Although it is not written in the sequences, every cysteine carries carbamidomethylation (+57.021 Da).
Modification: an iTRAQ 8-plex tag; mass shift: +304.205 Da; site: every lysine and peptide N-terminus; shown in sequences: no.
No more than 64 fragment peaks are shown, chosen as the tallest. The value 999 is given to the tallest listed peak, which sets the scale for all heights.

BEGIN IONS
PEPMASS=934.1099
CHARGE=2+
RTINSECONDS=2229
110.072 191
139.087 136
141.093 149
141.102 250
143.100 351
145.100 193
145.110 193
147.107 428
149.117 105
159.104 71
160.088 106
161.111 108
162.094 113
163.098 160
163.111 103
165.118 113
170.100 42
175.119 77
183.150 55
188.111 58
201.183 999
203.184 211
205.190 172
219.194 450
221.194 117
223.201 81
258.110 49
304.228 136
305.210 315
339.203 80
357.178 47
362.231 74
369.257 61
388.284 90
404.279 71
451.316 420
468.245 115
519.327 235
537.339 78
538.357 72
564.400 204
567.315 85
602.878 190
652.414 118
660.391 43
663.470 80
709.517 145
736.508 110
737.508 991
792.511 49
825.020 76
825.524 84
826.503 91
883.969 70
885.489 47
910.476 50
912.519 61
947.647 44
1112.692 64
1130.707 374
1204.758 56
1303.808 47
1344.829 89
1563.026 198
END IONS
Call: KPIQEVLK, very high, 99%
PTMs: only the fixed ones | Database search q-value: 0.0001 | Observed mass: 1866.205 Da
Assignments: 451.32 (y1); 564.40 (y2); 663.47 (y3); 792.51 (y4); 1130.71 (y7); 737.51 (b1); 947.65 (b3); 538.36 (b4^2); 1204.76 (b5); 602.88 (b5^2); 1303.81 (b6); 652.41 (b6^2); 1112.69 (y7-18); 709.52 (a1); 339.20 (int(PIQ)); 357.18 (int(QEV)); 468.25 (int(PIQE)); 567.32 (int(PIQEV)); 305.21 (tag ion)

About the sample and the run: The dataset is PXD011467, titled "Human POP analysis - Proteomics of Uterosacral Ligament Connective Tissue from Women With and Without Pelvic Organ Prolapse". The sample is from Homo sapiens. Sample details: material: uterosacral ligament connective tissue. The digesting enzyme was trypsin. These spectra were measured on Q Exactive.